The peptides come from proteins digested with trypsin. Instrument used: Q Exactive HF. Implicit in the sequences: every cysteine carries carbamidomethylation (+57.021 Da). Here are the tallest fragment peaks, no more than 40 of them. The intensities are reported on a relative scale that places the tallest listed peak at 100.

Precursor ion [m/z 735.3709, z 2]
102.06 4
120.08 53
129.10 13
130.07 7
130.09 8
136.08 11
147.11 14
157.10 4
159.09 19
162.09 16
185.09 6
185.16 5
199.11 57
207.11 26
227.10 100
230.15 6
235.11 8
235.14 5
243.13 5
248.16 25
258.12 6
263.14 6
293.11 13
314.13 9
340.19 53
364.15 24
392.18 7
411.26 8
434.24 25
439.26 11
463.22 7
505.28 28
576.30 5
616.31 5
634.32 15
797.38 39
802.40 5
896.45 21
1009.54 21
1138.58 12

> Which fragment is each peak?
147.11 is y1 +K, 248.16 is y2 +T, 434.24 is y3 +W, 505.28 is y4 +A, 634.32 is y5 +E, 797.38 is y6 +Y, 896.45 is y7 +V, 1009.54 is y8 +L, 1138.58 is y9 +E, 235.11 is b2 +FS, 129.10 is y1-18, 130.09 is y1-17, 230.15 is y2-18, 616.31 is y5-18, 207.11 is a2, 157.10 is int SP-28, 185.09 is int SP, 199.11 is int PE-28, 227.10 is int PE, 235.14 is int VY-28, 243.13 is int EL, 258.12 is int AW, 263.14 is int VY, 293.11 is int YE, 314.13 is int SPE, 340.19 is int PEL, 364.15 is int YEA, 392.18 is int VYE, 439.26 is int PELV, 463.22 is int VYEA, 102.06 is E immonium, 120.08 is F immonium, 136.08 is Y immonium, 159.09 is W immonium

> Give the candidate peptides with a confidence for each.
FSPELVYEAWTK
Confidence: 0.99
Alternative assignments: none close

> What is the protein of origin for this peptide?
Uncharacterized protein (D7S40_08705, A0A641A778), residues 21 to 32; it is shared, with other genes numbering 4.

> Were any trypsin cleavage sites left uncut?
No missed sites.